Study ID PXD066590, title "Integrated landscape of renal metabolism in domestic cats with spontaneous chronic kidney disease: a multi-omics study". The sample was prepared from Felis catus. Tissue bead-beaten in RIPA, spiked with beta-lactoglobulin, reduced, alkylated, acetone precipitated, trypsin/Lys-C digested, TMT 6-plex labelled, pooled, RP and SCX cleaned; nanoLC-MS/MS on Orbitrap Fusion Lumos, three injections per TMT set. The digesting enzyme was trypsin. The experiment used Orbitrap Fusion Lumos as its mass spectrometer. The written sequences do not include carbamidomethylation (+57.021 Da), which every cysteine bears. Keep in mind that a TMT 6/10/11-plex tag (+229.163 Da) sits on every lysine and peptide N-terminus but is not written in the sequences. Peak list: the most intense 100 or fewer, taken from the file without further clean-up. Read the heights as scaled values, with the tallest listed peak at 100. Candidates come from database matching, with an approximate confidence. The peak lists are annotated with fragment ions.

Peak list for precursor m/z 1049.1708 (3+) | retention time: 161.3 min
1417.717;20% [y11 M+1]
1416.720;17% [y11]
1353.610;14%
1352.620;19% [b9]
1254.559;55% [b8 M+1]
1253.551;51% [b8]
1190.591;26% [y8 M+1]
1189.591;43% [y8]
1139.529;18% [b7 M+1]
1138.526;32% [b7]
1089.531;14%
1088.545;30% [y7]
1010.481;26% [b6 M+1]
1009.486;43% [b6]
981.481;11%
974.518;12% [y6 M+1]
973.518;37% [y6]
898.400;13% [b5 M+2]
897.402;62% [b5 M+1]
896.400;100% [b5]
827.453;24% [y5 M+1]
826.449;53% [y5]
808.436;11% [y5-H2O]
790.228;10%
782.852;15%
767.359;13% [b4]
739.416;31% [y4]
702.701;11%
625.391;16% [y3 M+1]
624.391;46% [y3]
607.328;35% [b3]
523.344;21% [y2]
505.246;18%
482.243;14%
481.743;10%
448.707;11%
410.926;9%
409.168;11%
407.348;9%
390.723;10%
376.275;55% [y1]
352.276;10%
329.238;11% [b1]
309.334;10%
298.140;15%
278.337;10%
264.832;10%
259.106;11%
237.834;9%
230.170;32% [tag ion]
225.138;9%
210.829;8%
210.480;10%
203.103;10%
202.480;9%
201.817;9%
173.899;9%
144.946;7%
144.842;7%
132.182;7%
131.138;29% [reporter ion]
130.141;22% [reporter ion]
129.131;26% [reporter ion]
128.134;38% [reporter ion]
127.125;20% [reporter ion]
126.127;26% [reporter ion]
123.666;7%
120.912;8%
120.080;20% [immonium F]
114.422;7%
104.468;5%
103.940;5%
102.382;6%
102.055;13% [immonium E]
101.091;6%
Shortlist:
#1 VYDCELEDVTEFGGLTDFSDTFK	high, 99%
Mods: only the fixed ones; Calculated mass: 3144.4891 Da; Precursor mass error: +0.5 ppm; Matched intensity: 76%; Species: Felis catus; Residues the ladder does not order: Y2-D3, T10-F12, G13-L15